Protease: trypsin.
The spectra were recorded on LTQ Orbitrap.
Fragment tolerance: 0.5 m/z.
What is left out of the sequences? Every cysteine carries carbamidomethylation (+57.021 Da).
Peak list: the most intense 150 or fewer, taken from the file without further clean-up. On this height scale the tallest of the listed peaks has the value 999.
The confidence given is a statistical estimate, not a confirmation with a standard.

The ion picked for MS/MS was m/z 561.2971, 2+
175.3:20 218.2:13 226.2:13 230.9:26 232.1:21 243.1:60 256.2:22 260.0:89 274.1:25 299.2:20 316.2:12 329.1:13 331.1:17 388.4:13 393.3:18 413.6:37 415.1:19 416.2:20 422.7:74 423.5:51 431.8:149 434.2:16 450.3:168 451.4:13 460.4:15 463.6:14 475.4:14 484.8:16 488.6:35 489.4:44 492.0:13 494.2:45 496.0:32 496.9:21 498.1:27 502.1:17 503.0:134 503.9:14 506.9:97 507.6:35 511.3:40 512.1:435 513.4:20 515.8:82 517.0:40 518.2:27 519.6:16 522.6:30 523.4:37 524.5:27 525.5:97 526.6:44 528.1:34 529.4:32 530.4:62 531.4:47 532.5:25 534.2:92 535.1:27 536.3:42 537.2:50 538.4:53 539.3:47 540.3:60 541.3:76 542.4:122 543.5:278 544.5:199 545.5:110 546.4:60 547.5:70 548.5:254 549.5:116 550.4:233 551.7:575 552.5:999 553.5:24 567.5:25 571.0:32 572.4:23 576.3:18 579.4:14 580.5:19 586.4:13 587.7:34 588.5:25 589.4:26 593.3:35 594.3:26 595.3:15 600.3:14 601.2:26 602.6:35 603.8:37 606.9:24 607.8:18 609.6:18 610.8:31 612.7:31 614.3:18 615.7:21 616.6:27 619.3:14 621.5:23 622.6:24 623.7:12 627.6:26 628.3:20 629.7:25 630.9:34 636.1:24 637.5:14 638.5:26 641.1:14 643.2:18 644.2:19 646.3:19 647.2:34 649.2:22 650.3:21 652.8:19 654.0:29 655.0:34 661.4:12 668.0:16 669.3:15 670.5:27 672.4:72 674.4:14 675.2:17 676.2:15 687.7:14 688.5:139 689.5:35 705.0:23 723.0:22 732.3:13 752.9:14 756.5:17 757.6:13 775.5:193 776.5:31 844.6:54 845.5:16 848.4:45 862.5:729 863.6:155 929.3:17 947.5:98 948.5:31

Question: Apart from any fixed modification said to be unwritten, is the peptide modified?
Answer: Yes. Reportable: a heavy SILAC label on R10.

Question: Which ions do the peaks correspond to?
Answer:
- y4, 450.3
- y6, 688.5
- y7, 775.5
- y8, 862.5
- y8 2+, 431.8
- y9 2+, 512.1
- b2, 260.0
- b6, 672.4
- y6-H2O, 670.5
- y9-H2O 2+, 503.0
- p-H2O 2+, 552.5
- y4 isotope, 451.4
- y6 isotope, 689.5
- y7 isotope, 776.5
- y8 isotope, 863.6

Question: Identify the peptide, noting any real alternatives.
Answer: VCSSHTGLVR[+6.0201], 99%

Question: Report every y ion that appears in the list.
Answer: y4, y6, y7, y8 and y9.

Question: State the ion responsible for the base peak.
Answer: Assignment for m/z 552.5: p-H2O 2+, i.e. the whole peptide after loss of water.

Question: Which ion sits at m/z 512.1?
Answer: The ion at m/z 512.1 is y9 2+, corresponding to the last 9 residues (CSSHTGLVR), charge 2+.

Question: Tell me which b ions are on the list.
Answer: b2 and b6.